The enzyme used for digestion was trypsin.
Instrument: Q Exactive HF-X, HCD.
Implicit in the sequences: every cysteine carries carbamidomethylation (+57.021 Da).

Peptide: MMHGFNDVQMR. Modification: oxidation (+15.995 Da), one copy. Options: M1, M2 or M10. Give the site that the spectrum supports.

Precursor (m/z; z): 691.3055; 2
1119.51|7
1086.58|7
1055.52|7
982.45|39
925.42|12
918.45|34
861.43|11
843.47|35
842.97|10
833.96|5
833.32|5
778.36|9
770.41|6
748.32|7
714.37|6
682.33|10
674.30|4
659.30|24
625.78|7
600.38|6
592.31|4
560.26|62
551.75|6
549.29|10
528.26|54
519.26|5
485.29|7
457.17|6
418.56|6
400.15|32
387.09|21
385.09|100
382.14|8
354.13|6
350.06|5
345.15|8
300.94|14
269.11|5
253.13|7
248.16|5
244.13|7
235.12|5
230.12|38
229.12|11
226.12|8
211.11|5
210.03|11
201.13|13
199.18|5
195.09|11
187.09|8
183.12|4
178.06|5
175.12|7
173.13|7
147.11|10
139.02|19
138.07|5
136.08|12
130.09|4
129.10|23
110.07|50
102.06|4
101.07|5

The modification is located at M10, i.e. MMHGFNDVQM(+15.99)R. Fits M10, not M2: b3 at 400.15, y9++ at 560.26 and y8 at 982.45. The signal assigned to b3 at 400.15, y9++ at 560.26 and y8 at 982.45 is compatible with M10 and not with M1.

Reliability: 0.99
What each peak is: 101.07 = immonium Q, 110.07 = immonium H, 175.12 = y1, 382.14 = b3-H2O, 400.15 = b3, 457.17 = b4, 485.29 = y4-CH4SO, 528.26 = y9-CH4SO++, 549.29 = y4, 551.75 = y9-NH3++, 560.26 = y9++, 625.78 = y10++, 659.30 = parent-CH4SO++, 778.36 = y6, 833.32 = b7, 861.43 = y7-CH4SO, 918.45 = y8-CH4SO, 925.42 = y7, 982.45 = y8, 1055.52 = y9-CH4SO, 1119.51 = y9